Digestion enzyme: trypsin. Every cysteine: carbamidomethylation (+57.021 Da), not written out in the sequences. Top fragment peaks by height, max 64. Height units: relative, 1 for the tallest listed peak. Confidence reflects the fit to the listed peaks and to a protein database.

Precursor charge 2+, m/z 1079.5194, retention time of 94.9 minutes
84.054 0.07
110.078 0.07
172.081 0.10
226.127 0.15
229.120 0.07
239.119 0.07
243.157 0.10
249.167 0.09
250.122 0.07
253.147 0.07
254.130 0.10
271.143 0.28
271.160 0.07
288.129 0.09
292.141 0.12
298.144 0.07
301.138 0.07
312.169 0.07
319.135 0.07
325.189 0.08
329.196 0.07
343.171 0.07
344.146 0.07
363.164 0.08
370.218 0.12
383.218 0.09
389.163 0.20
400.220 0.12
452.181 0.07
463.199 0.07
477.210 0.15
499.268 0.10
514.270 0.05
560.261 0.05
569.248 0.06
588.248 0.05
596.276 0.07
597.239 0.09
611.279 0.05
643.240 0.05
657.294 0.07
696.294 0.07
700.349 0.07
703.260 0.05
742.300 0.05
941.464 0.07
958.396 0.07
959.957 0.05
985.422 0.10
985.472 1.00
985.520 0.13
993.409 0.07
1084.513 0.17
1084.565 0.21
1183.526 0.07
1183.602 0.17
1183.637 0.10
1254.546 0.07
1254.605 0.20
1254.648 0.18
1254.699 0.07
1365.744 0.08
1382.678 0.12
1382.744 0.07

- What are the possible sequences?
  NGVVENYQAVVPSTWNAGPR (very high, 99%)

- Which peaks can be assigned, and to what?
  y3 329.196
y4 400.220
y5 514.270
y6 700.349
y9 985.472
y10 1084.565
y11 1183.637
y12 1254.648
y13 1382.744
b3 271.143
b4 370.218
b5 499.268
y3-NH3 312.169
y4-NH3 383.218
y13-NH3 1365.744
y18-NH3^2 985.520
b6-NH3 596.276
b9-NH3 958.396
internal VE 229.120
internal WN 301.138
internal YQA 363.164
internal NYQA 477.210

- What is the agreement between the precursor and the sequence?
  We calculate m/z 1079.5374, so the error is -16.7 ppm.